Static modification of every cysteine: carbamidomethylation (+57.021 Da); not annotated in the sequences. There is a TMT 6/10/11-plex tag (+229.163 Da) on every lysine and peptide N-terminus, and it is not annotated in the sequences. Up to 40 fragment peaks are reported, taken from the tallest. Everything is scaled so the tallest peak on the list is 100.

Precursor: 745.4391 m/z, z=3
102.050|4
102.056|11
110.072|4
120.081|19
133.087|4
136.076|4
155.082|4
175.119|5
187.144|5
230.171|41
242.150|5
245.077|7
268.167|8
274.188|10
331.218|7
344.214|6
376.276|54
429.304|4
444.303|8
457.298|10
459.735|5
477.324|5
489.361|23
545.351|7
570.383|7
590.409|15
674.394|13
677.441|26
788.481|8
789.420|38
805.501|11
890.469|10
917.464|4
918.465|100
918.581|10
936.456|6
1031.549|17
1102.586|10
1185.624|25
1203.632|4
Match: TLTEDEIATILQSTLK
Assignment confidence: 99%
Could also be: none found
Modifications: only the fixed ones; Elemental formula: C93[13C]8H174N20[15N]2O33; Error: +5.9 ppm; Matched intensity: 80%; Backbone bonds with an ion: 15 of 15; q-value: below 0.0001; Protein: Serine/threonine-protein kinase 4 (Stk4, Q9JI11); Position in protein: 120-135; Taxon: Mus musculus; Order not fixed by the main ion series: none
Fragment ions: [(376.276, "y1"), (489.361, "y2"), (590.409, "y3"), (677.441, "y4"), (805.501, "y5"), (918.581, "y6"), (331.218, "b1"), (444.303, "b2"), (545.351, "b3"), (674.394, "b4"), (789.420, "b5"), (918.465, "b6"), (1031.549, "b7"), (1102.586, "b8"), (1203.632, "b9"), (788.481, "y5-17"), (1185.624, "b9-18"), (890.469, "a6"), (242.150, "int. LQ"), (245.077, "int. ED"), (102.056, "immonium E"), (230.171, "tag ion")]

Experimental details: Material from Mus musculus was analysed. Gastrocnemius or tibialis anterior lysed in SDC, trypsin digested, TMT 10-plex labeled, high-pH fractionated into 12 fractions; nanoLC (EASY-nLC 1000, C18, 90 min gradient) on Q Exactive HF, HCD. Experimental condition: material: skeletal muscle. Protease used: trypsin. Note that the instrument was Q Exactive HF.